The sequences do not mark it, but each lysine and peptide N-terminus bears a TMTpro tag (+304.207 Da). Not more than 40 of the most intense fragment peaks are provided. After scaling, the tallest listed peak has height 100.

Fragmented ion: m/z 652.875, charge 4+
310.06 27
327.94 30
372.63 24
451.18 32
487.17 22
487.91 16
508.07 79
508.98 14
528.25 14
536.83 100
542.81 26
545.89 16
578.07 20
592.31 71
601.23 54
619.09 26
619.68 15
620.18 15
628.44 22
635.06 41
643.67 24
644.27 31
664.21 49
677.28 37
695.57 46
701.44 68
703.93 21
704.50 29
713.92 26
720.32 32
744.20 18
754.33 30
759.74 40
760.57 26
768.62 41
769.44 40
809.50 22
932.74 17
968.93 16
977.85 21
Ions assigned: y3++ 310.06 | y1 451.18 | b3-H2O 528.25 | y3-H2O or b9++ 601.23 | y3 619.09 | y11++ 704.50 | y4 720.32 | b5 744.20 | y12++ 768.62 | y13-H2O++ 809.50 | y15++ 932.74
Interpretation: GAIVVNDVEPYTVVAGTPAK (moderate, 80%); alternatively another sequence or form (very low, 20%)
Neutral mass: 2607.471 Da

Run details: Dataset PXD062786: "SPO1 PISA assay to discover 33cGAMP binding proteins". Sample species: Bacillus phage SPO1. Conditions of this sample: material: phage-infected cell lysate; extract: soluble protein after heat treatment (PISA); multiplexed conditions: buffer control, 3′3′-cGAMP 200 µM, 3′3′-cGG 200 µM; heat gradient 48–58 °C. Protein cleavage by trypsin. Run on Orbitrap Eclipse, fragmented with CID. Fragments were measured at unit resolution, so match them within 0.5 m/z.